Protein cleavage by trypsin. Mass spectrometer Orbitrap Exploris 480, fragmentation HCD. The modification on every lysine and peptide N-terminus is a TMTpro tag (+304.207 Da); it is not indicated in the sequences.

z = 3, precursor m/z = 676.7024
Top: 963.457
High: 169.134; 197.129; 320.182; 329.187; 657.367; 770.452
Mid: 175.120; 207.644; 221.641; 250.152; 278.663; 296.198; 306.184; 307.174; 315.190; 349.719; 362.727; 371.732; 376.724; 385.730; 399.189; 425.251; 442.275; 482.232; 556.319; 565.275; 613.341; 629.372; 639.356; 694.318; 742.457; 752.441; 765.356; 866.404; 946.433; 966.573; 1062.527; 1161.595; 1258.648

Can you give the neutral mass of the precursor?
Using (m/z − 1.00728) × 3, the mass is 2027.085 Da.

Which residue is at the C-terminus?
R, arginine.

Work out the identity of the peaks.
mz,ion
175.120,y1
565.275,y4
694.318,y5
765.356,y6
866.404,y7
963.457,y8
482.232,y8(2+)
1062.527,y9
1161.595,y10
1258.648,y11
442.275,b1
221.641,b1(2+)
250.152,b2(2+)
556.319,b3
278.663,b3(2+)
657.367,b4
329.187,b4(2+)
770.452,b5
385.730,b5(2+)
966.573,b7
946.433,y8-NH3
639.356,b4-H2O
320.182,b4-H2O(2+)
752.441,b5-H2O
376.724,b5-H2O(2+)
425.251,b6-H2O(2+)
629.372,a4
742.457,a5
169.134,int(PV-CO)
197.129,int(PV)
296.198,int(PVV)
399.189,int(PTAE)

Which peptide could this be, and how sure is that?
{"HGGTIPVVPTAEFQDR": 0.99}

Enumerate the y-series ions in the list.
y1, y4, y5, y6, y7, y8, y9, y10 and y11.

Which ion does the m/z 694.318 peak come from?
At m/z 694.318: y5, corresponding to the last 5 residues (EFQDR), charge 1+.

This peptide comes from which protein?
Glutamate dehydrogenase 1, mitochondrial (Glud1, P26443), residues 481 to 496.